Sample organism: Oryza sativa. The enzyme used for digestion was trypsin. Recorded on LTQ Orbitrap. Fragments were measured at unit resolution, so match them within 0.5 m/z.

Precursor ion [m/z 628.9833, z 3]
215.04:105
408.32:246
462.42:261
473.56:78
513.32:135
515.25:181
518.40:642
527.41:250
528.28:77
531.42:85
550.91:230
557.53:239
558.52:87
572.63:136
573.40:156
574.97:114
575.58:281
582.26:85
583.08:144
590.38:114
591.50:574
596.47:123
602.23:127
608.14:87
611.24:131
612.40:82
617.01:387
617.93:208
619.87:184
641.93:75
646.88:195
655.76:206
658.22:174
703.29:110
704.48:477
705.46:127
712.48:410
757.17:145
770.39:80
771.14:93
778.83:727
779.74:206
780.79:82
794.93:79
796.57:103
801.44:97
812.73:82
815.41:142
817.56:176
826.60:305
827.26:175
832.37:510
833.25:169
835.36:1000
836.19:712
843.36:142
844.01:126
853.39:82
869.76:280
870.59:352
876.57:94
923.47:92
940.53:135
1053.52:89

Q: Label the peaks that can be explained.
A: 462.42 -> y4, 575.58 -> y5, 704.48 -> y6, 832.37 -> y7, 473.56 -> y8²⁺, 611.24 -> y11²⁺, 796.57 -> b7, 853.39 -> b8, 940.53 -> b9, 1053.52 -> b10, 527.41 -> b10²⁺, 591.50 -> b11²⁺, 655.76 -> b12²⁺, 712.48 -> b13²⁺, 826.60 -> b15²⁺, 557.53 -> y5-H2O, 518.40 -> b5-H2O or b10-H2O²⁺, 558.52 -> y5-H2O iso1, 705.46 -> y6 iso1, 833.25 -> y7 iso1

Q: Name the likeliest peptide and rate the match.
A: GELHVEMGSLQEIDLSK
Assignment confidence: 0.99
Competing matches: none found

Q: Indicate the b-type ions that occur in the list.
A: b7, b8, b9, b10, b11, b12, b13 and b15.

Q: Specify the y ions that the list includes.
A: y4, y5, y6, y7, y8 and y11.